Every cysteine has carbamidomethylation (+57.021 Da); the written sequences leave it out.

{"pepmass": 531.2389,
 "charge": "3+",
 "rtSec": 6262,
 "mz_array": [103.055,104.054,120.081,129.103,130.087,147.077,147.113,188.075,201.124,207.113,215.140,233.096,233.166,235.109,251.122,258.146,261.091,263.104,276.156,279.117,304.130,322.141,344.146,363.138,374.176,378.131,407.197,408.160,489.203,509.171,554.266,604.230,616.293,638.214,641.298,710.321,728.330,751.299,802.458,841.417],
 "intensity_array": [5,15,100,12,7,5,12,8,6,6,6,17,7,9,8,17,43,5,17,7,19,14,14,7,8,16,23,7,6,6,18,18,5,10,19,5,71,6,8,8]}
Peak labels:
y1+ +K	147.11
y2+ +E	276.16
y3+ +M	407.20
y4+ +F	554.27
y5+ +S	641.30
y6+ +S	728.33
y7+ +L	841.42
b2+ +ME	261.09
b3+ +I	374.18
b4+ +D	489.20
b5+ +D	604.23
b6+ +F	751.30
y1-H2O+	129.10
y1-NH3+	130.09
y2-H2O+	258.15
y6-H2O+	710.32
a2+	233.10
internal-LS	201.12
internal-SF-CO	207.11
internal-SF	235.11
internal-FM-CO	251.12
internal-DF	263.10
internal-FM	279.12
internal-SSF-H2O	304.13
internal-SSF	322.14
internal-IDD	344.15
internal-DDF	378.13
internal-FME	408.16
imm(M)	104.05
imm(F)	120.08
Sequence: MEIDDFLSSFMEK [confident]
Chemical formula: C70H106N14O24S2
Calculated monoisotopic mass: 1590.6946 Da
Share of listed intensity explained: 89%
Measured neutral mass: 1590.695 Da

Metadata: Sample from Homo sapiens. Sample details: material: bladder tissue; method: LC-MS/MS, Q Exactive HF. Enzyme used for proteolysis: trypsin. The fragmentation method was HCD.